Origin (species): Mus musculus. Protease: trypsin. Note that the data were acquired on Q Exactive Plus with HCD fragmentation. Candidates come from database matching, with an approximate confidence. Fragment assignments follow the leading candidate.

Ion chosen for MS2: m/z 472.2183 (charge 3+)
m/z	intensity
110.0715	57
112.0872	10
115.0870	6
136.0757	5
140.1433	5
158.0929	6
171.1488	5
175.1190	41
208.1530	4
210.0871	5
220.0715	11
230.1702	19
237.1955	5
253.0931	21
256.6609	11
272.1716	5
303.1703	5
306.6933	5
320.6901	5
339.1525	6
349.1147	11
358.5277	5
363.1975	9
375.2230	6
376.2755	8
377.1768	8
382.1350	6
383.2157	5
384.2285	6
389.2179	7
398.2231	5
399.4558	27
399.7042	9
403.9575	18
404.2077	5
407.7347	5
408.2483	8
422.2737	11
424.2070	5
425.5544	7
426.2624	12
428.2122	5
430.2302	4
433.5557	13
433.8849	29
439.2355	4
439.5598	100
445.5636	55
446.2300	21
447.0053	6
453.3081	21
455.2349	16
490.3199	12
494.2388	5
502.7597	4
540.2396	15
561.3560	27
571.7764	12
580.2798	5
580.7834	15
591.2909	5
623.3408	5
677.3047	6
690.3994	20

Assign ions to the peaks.
y1+ +R = 175.1190; y3+ +SD = 377.1768; y4+ +Y = 540.2396; y5+ +H = 677.3047; y5++ = 339.1525; y1-NH3+ = 158.0929; b2-NH3+ = 426.2624; b3-H3PO4++ = 256.6609; b4-H3PO4++ = 320.6901; b5-H3PO4++ = 389.2179; b8-H3PO4++ = 571.7764; p-H3PO4+++ = 439.5598; Imm-H = 110.0715; Imm-R-NH3 = 112.0872; Imm-Y = 136.0757; cleaved tag = 230.1702

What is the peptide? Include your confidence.
[+229.1629]-RGS[+79.9663]QHYSDR (almost certain, 99%)

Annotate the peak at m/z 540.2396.
It is y4+ at m/z 540.2396: the last 4 residues (YSDR), charge 1+.

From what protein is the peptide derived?
Synaptotagmin-like protein 4 (Sytl4, Q9R0Q1), residues 53 to 61.